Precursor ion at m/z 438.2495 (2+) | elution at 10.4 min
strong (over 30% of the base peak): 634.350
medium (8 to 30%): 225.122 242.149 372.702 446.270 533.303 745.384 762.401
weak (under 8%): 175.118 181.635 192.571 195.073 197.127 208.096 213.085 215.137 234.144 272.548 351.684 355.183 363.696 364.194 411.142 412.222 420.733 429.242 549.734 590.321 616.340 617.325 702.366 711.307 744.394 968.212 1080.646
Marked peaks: 175.12 y1+ | 197.13 internal-TI-H2O | 215.14 internal-TI | 225.12 b2-NH3+ | 242.15 b2+ | 372.70 y7-H2O++ | 412.22 b4-H2O+ | 429.24 prec-H2O++ | 446.27 y4+ | 533.30 y5+ | 616.34 y6-H2O+ | 617.33 y6-NH3+ | 634.35 y6+ | 744.39 y7-H2O+ | 745.38 y7-NH3+ | 762.40 y7+
Candidates, best first: {"LQTSGTIR": "near certain"}
Chemical formula: C36H66N12O13
Bond coverage: 5 of 7

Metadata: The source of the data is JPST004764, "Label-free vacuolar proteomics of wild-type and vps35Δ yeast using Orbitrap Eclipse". The specimen is from Saccharomyces cerevisiae. Sample details: strain: BY4741; material: isolated vacuoles; genotype: vps35 deletion; time: stationary phase. Proteins were proteolysed with trypsin. The fragmentation method was HCD, and the measurements were made on Orbitrap Eclipse.